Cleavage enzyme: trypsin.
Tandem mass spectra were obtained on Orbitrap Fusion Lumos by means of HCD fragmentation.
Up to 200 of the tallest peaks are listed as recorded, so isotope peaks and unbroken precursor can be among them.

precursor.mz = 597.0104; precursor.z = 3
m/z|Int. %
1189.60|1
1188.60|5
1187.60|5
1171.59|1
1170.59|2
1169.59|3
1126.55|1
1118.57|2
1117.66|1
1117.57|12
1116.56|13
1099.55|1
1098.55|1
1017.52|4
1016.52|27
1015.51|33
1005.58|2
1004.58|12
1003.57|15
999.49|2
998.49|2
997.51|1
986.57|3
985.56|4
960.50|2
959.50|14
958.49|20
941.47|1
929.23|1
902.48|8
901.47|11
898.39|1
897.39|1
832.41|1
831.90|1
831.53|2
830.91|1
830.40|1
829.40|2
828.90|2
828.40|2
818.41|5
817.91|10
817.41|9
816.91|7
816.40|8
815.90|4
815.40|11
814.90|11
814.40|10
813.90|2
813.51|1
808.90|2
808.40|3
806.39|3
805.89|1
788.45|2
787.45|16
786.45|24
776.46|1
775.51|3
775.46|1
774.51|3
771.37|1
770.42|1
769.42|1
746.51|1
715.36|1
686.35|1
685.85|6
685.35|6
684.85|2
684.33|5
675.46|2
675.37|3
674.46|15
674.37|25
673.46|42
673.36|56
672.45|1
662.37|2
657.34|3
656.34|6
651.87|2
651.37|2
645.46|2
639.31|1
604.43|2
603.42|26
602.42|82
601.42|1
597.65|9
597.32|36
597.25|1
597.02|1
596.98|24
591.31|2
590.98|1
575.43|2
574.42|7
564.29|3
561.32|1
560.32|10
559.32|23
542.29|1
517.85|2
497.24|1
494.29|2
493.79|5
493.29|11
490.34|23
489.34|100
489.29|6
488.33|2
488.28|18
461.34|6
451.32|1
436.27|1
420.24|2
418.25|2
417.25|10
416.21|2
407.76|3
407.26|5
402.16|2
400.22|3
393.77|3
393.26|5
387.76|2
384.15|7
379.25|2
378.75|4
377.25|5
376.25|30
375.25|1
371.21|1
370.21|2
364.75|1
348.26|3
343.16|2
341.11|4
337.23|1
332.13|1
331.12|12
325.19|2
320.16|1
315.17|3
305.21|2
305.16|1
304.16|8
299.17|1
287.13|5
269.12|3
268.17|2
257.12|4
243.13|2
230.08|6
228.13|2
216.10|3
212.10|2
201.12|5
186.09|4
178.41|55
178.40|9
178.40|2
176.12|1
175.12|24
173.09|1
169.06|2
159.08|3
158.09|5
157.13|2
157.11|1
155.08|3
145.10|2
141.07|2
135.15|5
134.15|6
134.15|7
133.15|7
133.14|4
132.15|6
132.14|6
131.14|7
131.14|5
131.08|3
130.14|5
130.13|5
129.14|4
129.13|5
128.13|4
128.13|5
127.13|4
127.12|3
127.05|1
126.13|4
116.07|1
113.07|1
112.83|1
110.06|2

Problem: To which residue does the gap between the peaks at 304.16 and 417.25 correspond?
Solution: The residue matching the gap of 113.09 is leucine or isoleucine (L/I), residue mass 113.08.

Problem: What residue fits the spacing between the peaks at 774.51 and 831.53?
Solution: Observed difference: 57.02. Matching residue: glycine (G). Residue mass: 57.02.

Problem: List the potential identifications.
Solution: [TMTpro]-ALIATGGDINAAIER
ID confidence: 0.99
Runners-up: none found

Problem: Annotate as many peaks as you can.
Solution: 489.34 b(2), 602.42 b(3), 673.36 y(6), 673.46 b(4), 1015.51 y(10), 376.25 b(1), 1016.52 y(10) 13C, 603.42 b(3) 13C, 674.37 y(6) 13C, 786.45 y(7), 175.12 y(1), 559.32 y(5), 490.34 b(2) 13C, 958.49 y(9), 488.28 y(4), 787.45 y(7) 13C, 674.46 b(4) 13C, 1003.57 b(8), 959.50 y(9) 13C, 1116.56 y(11), 1117.57 y(11) 13C, 1004.58 b(8) 13C, 331.12 internal-TGGD, 901.47 y(8), 560.32 y(5) 13C, 417.25 y(3), 304.16 y(2), 902.48 y(8) 13C, 574.42 a(3), 134.15 tag reporter, 131.14 tag reporter, 133.15 tag reporter, 656.34 y(6)-17, 461.34 a(2), 134.15 tag reporter, 489.29 y(4) 13C, 132.15 tag reporter, 132.14 tag reporter, 230.08 internal-GGD, 131.14 tag reporter, 158.09 y(1)-17, 130.13 tag reporter, 135.15 tag reporter, 130.14 tag reporter, 129.13 tag reporter, 287.13 y(2)-17, 128.13 tag reporter, 377.25 b(1) 13C, 1188.60 y(12) 13C, 1187.60 y(12), 128.13 tag reporter, 129.14 tag reporter, 985.56 b(8)-18, 257.12 internal-NAA, 126.13 tag reporter, 1017.52 y(10) 13C2, 133.14 tag reporter, 127.13 tag reporter, 186.09 internal-NA, 774.51 b(5), 657.34 y(6)-17 13C, 155.08 internal-AT-18, 675.37 y(6) 13C2, 127.12 tag reporter, 1169.59 y(12)-18, 348.26 a(1), 775.51 b(5) 13C, 131.08 internal-TG-28, 159.08 internal-TG, 216.10 internal-TGG, 986.57 b(8)-18 13C, 400.22 y(3)-17, 960.50 y(9) 13C2, 998.49 y(10)-17, 575.43 a(3) 13C, 305.21 intact tag, 418.25 y(3) 13C, 1170.59 y(12)-18 13C, 145.10 internal-AT-28, 370.21 internal-INAA, 999.49 y(10)-17 13C, 243.13 internal-IE, 604.43 b(3) 13C2, 1118.57 y(11) 13C2, 788.45 y(7) 13C2, 228.13 internal-IN, 141.07 internal-TG-18, 675.46 b(4) 13C2, 831.53 b(6), 343.16 internal-DIN, 645.46 a(4), 1005.58 b(8) 13C2, 1098.55 y(11)-18, 1189.60 y(12) 13C2, 941.47 y(9)-17, 769.42 y(7)-17, 173.09 internal-AT, 1099.55 y(11)-18 13C, 299.17 internal-INA, 176.12 y(1) 13C, 157.11 y(1)-18, 542.29 y(5)-17, 332.13 internal-TGGD 13C, 770.42 y(7)-17 13C, 813.51 b(6)-18, 997.51 y(10)-18, 371.21 internal-INAA 13C, 561.32 y(5) 13C2, 746.51 a(5), 1171.59 y(12)-18 13C2, 305.16 y(2) 13C